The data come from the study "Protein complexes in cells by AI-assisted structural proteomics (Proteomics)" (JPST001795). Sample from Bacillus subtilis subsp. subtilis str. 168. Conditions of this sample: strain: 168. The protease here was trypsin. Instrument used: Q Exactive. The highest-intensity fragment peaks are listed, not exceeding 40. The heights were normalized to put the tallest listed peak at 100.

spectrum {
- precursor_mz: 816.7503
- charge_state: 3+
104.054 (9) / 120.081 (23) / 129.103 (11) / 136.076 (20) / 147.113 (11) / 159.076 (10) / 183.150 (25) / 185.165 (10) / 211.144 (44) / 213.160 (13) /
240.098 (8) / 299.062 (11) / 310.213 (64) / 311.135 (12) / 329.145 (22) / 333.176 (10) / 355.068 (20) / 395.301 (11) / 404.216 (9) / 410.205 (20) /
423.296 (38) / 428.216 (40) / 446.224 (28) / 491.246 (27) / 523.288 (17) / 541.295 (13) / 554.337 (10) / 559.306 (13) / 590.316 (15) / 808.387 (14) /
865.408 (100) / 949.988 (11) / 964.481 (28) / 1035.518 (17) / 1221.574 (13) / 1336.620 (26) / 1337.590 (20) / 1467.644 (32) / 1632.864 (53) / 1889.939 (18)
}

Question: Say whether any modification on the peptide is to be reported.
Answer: Yes. To report: deamidation on N12.

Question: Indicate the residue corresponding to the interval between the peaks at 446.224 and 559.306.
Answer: The separation is 113.082, consistent with leucine or isoleucine (L/I) at residue mass 113.084.

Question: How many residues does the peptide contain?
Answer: Residue count: 25.

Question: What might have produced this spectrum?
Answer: ASSTVIPIVIMN[Deamidated]GEAVGSMVSAGEK
Estimated confidence: 0.98
Not ruled out: none

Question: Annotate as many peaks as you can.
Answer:
mz,ion
104.054,imm M
129.103,y1-H2O
147.113,y1
159.076,b2
183.150,int(IP-CO)
185.165,int(VI-CO)
211.144,int(IP)
213.160,int(VI)
310.213,int(VIP)
329.145,b4-H2O
333.176,y3
404.216,y4
423.296,int(VIPI)
428.216,b5-H2O
446.224,b5
491.246,y5
541.295,b6-H2O
554.337,int(PIVIM)
559.306,b6
590.316,y6
808.387,y8
865.408,y9
964.481,y10
1035.518,y11
1221.574,y13
1336.620,y14
1467.644,y15
1889.939,y19

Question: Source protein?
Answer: Phosphotransferase enzyme IIA component PtsA (ptsA, P50829), residues 129 to 153.

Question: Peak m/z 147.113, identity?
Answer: That's y1 at m/z 147.113, in other words the last residue (K), charge 1+.

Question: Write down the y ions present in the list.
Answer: y1, y3, y4, y5, y6, y8, y9, y10, y11, y13, y14, y15 and y19.